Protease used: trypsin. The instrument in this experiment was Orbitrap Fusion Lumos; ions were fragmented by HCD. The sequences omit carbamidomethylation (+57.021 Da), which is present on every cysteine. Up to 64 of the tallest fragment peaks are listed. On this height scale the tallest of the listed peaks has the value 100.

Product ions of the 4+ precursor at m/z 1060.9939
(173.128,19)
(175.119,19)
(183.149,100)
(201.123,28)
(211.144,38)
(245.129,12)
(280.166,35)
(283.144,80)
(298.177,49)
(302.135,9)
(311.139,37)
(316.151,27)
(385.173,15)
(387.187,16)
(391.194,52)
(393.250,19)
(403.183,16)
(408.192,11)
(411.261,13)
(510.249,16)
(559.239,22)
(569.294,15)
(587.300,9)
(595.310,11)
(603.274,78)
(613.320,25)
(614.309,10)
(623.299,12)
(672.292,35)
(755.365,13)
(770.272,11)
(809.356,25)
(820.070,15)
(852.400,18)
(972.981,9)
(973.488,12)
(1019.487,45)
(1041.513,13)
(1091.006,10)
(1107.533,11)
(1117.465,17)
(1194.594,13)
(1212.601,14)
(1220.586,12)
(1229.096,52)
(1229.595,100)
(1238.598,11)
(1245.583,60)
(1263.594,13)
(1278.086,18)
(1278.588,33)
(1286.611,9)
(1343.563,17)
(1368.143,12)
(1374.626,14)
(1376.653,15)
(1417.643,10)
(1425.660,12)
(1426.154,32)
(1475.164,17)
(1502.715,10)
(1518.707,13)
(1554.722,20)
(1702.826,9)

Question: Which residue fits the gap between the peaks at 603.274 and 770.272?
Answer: The gap comes to 166.998. The residue that fits is serine (S) with phosphorylation, residue mass 166.998.

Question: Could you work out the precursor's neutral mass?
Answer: The expression (m/z − 1.00728) × 4 evaluates to 4239.946 Da.

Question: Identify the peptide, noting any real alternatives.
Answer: YFPISLSDLASVDYDPFMHLESLKEPEPLHS(ph)PDSER (prob. 0.99)

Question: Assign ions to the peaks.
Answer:
m/z 175.119: y1
m/z 391.194: y3
m/z 603.274: y5
m/z 770.272: y6
m/z 1117.465: y9
m/z 559.239: y9++
m/z 1343.563: y11
m/z 672.292: y11++
m/z 1278.086: y21++
m/z 852.400: y21+++
m/z 1278.588: y33+++
m/z 311.139: b2
m/z 408.192: b3
m/z 1194.594: b11
m/z 809.356: y7-H3PO4
m/z 1019.487: y9-H3PO4
m/z 510.249: y9-H3PO4++
m/z 1245.583: y11-H3PO4
m/z 623.299: y11-H3PO4++
m/z 1374.626: y12-H3PO4
m/z 1502.715: y13-H3PO4
m/z 1702.826: y15-H3PO4
m/z 972.981: y17-H3PO4++
m/z 1041.513: y18-H3PO4++
m/z 1229.096: y21-H3PO4++
m/z 1286.611: y22-H3PO4++
m/z 1368.143: y23-H3PO4++
m/z 1425.660: y24-H3PO4++
m/z 1518.707: y26-H3PO4++
m/z 1091.006: b19-H2O++
m/z 1376.653: b24-NH3++
m/z 283.144: a2
m/z 173.128: internal-IS-CO
m/z 183.149: internal-PI-CO
m/z 201.123: internal-IS
m/z 211.144: internal-PI
m/z 245.129: internal-FP
m/z 280.166: internal-PIS-H2O
m/z 298.177: internal-PIS
m/z 302.135: internal-SVD
m/z 316.151: internal-LSD
m/z 387.187: internal-SDLA
m/z 403.183: internal-SLSD
m/z 411.261: internal-PISL
m/z 613.320: internal-PISLSD
m/z 973.488: y17-H3PO4++ isotope
m/z 1229.595: y21-H3PO4++ isotope
m/z 1426.154: y24-H3PO4++ isotope